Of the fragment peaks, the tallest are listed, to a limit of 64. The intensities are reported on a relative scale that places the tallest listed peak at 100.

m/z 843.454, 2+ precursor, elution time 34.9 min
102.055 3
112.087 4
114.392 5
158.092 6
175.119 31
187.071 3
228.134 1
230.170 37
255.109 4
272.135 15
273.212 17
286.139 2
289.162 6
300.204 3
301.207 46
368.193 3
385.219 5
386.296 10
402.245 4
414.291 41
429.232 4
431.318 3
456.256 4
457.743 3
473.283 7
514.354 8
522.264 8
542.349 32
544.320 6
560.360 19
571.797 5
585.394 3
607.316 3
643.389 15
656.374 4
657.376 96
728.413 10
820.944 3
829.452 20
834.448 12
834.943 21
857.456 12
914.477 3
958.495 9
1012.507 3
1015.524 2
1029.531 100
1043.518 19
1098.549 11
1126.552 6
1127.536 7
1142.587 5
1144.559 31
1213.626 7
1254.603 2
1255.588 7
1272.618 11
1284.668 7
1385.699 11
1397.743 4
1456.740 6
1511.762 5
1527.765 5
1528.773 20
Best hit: (+229.16)-ALQN(+0.98)AEGEVAALNR
Estimated confidence: very strong
Modifications: a TMT 6/10/11-plex tag on the N-terminus and deamidation on N4
Formula: C68[13C]4H121N20[15N]O25
Monoisotopic mass: 1684.8947 Da
Share of listed intensity explained: 86%
Cleavages seen: 13 of 13
Protein: Tropomyosin (A4URH3)
Residues: 77-90
Observed mass: 1684.893 Da
Fragment matches: y1 +R = 175.12, y2 +N = 289.16, y3 +L = 402.25, y4 +A = 473.28, y5 +A = 544.32, y6 +V = 643.39, y8 +GE = 829.45, y9 +E = 958.50, y10 +A = 1029.53, y11 +N(+0.98) = 1144.56, y12 +Q = 1272.62, y13 +L = 1385.70, b1 +(+229.16)-A = 301.21, b2 +L = 414.29, b3 +Q = 542.35, b4 +N(+0.98) = 657.38, b5 +A = 728.41, b6 +E = 857.46, b7 +G = 914.48, b8 +E = 1043.52, b9 +V = 1142.59, b10 +A = 1213.63, b11 +A = 1284.67, b12 +L = 1397.74, y1-NH3 = 158.09, y2-NH3 = 272.14, y3-NH3 = 385.22, y4-NH3 = 456.26, y10-NH3 = 1012.51, y11-H2O = 1126.55, y11-NH3 = 1127.54, y12-H2O = 1254.60, y12-NH3 = 1255.59, a1 = 273.21, a2 = 386.30, a3 = 514.35, a8 = 1015.52, p-H2O++ = 834.45, p-NH3++ = 834.94, internal-N(+0.98)A = 187.07, internal-LN = 228.13, internal-GEV = 286.14, imm(E) = 102.06, imm(R-NH3) = 112.09, whole tag = 230.17

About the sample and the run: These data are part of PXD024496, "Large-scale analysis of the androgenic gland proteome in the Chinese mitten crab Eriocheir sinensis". The analysed material came from Eriocheir sinensis. Sample conditions: material: androgenic gland. Digestion: trypsin. These are HCD spectra acquired on Q Exactive HF.